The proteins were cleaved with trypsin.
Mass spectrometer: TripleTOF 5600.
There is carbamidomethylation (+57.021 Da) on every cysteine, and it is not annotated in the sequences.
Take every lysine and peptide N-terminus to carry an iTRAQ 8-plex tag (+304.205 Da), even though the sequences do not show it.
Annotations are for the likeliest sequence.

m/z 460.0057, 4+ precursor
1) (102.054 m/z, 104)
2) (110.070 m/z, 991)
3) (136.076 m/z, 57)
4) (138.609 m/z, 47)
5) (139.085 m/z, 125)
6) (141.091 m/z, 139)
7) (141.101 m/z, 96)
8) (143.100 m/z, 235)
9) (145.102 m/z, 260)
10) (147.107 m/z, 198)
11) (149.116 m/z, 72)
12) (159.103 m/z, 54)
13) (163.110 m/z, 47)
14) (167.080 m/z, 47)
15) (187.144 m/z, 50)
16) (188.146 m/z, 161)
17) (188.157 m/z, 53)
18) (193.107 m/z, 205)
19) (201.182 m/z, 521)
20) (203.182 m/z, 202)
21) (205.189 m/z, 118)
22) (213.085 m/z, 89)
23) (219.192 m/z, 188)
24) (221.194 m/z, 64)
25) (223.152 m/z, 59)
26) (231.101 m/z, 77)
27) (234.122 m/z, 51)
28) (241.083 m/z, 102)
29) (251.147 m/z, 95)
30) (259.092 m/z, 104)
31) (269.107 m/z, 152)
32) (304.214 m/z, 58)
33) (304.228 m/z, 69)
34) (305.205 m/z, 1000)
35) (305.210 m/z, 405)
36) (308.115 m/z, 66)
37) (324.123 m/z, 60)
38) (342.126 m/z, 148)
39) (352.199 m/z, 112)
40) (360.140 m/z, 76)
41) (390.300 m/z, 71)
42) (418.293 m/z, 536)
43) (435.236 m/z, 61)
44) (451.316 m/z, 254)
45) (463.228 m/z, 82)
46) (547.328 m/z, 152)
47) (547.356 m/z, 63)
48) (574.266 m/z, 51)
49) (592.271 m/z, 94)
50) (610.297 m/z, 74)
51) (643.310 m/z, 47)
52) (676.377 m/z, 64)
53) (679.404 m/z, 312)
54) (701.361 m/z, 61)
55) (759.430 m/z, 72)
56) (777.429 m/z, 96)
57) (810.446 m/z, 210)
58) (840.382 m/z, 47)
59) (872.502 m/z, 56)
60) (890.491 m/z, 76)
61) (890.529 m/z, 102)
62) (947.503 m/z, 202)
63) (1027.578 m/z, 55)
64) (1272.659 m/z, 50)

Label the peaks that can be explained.
451.32 -> y1 +K | 679.40 -> y4 +GGN | 810.45 -> y5 +M | 947.50 -> y6 +H | 418.29 -> b1 +I | 676.38 -> b3 +EE | 777.43 -> b4 +T | 890.53 -> b5 +L | 1027.58 -> b6 +H | 1272.66 -> b9 +MGG | 701.36 -> y10-H2O++ | 759.43 -> b4-H2O | 872.50 -> b5-H2O | 390.30 -> a1 | 352.20 -> TLH internal | 360.14 -> EET internal | 102.05 -> immonium E | 110.07 -> immonium H | 305.21 -> cleaved tag

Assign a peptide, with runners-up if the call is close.
1) IEETLHMGGNK: 99%

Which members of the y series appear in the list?
y1, y4, y5 and y6.

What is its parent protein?
Uncharacterized protein (Ahy_A06g029141, A0A445CSM1), residues 545 to 555.

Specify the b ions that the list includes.
b1, b3, b4, b5, b6 and b9.